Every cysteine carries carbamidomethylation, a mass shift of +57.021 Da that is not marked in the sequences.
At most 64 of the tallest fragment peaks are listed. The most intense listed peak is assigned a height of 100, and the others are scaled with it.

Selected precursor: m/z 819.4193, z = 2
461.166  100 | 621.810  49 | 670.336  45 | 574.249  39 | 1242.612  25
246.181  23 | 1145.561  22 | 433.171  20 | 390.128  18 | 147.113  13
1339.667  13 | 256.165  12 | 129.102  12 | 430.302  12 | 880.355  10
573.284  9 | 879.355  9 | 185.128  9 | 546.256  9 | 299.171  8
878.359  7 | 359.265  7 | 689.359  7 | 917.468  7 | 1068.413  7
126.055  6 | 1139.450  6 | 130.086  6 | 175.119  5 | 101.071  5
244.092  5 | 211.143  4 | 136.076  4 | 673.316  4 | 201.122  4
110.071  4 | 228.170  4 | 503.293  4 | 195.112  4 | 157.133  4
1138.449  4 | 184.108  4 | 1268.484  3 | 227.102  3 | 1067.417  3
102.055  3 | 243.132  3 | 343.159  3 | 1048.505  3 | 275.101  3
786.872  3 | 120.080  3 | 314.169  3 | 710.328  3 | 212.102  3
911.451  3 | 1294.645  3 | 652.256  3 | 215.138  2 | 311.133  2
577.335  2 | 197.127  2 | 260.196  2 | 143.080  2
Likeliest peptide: LANPPPMVEGEGLASR
Reliability: very high, 99%
Lower-ranked matches: -
Formula: C70H116N20O23S; Theoretical neutral mass: 1636.8243 Da; Share of listed intensity explained: 35%; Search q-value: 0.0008; Observed mass: 1636.824 Da
Labelled peaks: 175.119 -> y1, 503.293 -> y5, 689.359 -> y7, 917.468 -> y9, 1048.505 -> y10, 1145.561 -> y11, 573.284 -> y11²⁺, 1242.612 -> y12, 621.810 -> y12²⁺, 1339.667 -> y13, 670.336 -> y13²⁺, 185.128 -> b2, 299.171 -> b3, 157.133 -> a2, 244.092 -> int GEG, 102.055 -> imm(E)

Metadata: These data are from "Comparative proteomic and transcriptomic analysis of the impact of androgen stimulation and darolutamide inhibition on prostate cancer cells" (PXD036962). Sample species: Homo sapiens. The sample: strain: VCaP; material: prostate cancer cell line. The digestion used trypsin. Spectra from Q Exactive Plus, fragmentation method HCD.